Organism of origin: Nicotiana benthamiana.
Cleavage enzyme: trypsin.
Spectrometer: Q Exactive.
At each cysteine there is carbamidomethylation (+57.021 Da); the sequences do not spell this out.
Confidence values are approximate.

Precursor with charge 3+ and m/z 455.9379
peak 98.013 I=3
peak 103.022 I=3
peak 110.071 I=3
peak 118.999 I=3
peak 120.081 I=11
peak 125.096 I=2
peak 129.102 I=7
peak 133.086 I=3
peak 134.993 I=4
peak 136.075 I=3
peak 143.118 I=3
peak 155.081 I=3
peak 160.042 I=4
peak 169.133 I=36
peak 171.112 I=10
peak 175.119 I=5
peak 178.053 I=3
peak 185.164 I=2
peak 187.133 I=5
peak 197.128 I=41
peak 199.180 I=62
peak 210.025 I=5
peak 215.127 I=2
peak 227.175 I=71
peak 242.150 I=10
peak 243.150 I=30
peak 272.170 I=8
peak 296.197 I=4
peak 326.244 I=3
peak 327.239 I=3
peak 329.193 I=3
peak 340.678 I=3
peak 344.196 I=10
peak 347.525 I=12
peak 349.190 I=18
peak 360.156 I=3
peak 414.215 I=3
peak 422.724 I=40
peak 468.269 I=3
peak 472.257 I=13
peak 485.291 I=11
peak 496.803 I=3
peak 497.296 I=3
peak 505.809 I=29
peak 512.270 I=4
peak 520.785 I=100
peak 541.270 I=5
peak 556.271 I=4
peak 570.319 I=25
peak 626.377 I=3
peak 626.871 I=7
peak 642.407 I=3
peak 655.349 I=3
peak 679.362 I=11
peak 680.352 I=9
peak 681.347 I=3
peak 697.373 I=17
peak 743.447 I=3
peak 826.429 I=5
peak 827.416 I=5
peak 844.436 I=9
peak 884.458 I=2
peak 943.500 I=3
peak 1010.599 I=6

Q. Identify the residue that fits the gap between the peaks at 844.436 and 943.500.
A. Gap of 99.064 observed, consistent with residue mass 99.068 for valine (V).

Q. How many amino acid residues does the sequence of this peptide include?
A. 12 residues.

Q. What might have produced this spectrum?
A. ILVPVFPDGRPR
Probability correct: 99%
Close rivals: none found

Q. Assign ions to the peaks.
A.
* 175.119 = y1
* 272.170 = y2
* 485.291 = y4
* 243.150 = y4^2+
* 697.373 = y6
* 349.190 = y6^2+
* 844.436 = y7
* 422.724 = y7^2+
* 943.500 = y8
* 472.257 = y8^2+
* 520.785 = y9^2+
* 347.525 = y9^3+
* 570.319 = y10^2+
* 227.175 = b2
* 326.244 = b3
* 468.269 = y4-NH3
* 679.362 = y6-H2O
* 680.352 = y6-NH3
* 340.678 = y6-NH3^2+
* 826.429 = y7-H2O
* 827.416 = y7-NH3
* 414.215 = y7-NH3^2+
* 512.270 = y9-NH3^2+
* 199.180 = a2
* 169.133 = VP-CO internal
* 197.128 = VP internal
* 296.197 = VPV internal
* 344.196 = PVF internal
* 360.156 = FPD internal
* 556.271 = PVFPD internal
* 120.081 = Imm-F